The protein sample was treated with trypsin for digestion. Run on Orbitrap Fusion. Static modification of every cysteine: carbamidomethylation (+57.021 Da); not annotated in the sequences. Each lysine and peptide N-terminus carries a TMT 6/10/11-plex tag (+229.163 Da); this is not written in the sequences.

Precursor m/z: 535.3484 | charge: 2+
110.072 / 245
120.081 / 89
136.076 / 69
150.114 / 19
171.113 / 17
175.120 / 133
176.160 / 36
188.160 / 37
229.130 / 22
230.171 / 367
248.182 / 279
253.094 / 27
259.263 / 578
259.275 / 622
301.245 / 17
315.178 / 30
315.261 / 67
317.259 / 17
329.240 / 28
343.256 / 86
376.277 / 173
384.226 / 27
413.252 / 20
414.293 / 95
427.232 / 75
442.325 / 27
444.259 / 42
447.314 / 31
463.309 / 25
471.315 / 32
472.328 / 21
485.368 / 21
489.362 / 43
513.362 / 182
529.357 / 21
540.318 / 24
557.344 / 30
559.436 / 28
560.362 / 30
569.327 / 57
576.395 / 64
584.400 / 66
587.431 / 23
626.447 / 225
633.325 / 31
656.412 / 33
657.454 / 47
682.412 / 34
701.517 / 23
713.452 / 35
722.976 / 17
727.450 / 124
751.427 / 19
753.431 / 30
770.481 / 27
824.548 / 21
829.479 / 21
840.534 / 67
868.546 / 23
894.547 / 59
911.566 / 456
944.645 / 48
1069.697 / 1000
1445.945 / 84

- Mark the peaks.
  y1 +R (175.120); y4 +PTA (444.259); y5 +L (557.344); y6 +V (656.412); y7 +A (727.450); b1 +L (343.256); b2 +A (414.293); b3 +V (513.362); b4 +L (626.447); b6 +PT (824.548); y2-17 (229.130); y4-17 (427.232); y5-17 (540.318); a1 (315.261); a3 (485.368); precursor (1069.697); cleaved tag (230.171)

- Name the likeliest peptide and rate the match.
  1. LAVLPTAR, near certain, 99%

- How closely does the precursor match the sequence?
  The calculated m/z comes out at 535.3502, for an error of -3.3 ppm.

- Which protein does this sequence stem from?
  Uncharacterized protein YlyA (ylyA, Q45478), residues 85 to 92.

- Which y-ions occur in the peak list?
  y1, y4, y5, y6 and y7.

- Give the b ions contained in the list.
  b1, b2, b3, b4 and b6.